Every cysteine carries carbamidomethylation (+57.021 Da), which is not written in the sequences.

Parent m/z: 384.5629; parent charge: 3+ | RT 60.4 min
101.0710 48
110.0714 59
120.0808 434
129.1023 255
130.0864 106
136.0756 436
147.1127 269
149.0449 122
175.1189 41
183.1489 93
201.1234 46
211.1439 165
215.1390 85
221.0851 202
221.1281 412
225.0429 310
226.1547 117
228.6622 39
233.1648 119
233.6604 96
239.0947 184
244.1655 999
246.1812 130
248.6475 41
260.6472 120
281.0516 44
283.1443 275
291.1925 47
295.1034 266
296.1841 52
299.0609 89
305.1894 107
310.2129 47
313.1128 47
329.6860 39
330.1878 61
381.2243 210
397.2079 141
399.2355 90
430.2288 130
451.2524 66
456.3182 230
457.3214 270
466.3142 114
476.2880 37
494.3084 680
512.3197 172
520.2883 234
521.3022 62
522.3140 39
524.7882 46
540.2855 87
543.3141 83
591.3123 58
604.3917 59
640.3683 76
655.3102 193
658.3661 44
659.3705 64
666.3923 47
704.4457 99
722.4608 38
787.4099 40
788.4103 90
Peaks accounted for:
147.1127	y1 +K
244.1655	y2 +P
430.2288	y4 +AD
543.3141	y5 +L
640.3683	y6 +P
399.2355	b3 +ELR
512.3197	b4 +I
305.1894	b5++ +P
722.4608	b6 +L
129.1023	y1-H2O
130.0864	y1-NH3
226.1547	y2-H2O
381.2243	b3-H2O
494.3084	b4-H2O
296.1841	b5-H2O++
704.4457	b6-H2O
215.1390	a2
397.2079	int(PLAD)
Peptide candidates: {"ELRIPLADPK": 0.99}
Modified residues: none | Calculated mass: 1150.6710 Da | Precursor error: -3.6 ppm | Bonds covered: 6 of 9 | Observed mass: 1150.667 Da

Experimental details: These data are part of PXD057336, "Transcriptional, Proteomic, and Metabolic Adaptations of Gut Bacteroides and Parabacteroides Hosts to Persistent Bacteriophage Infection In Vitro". Proteins were digested with trypsin. The spectra come from Orbitrap Exploris 480, and fragmentation was by HCD.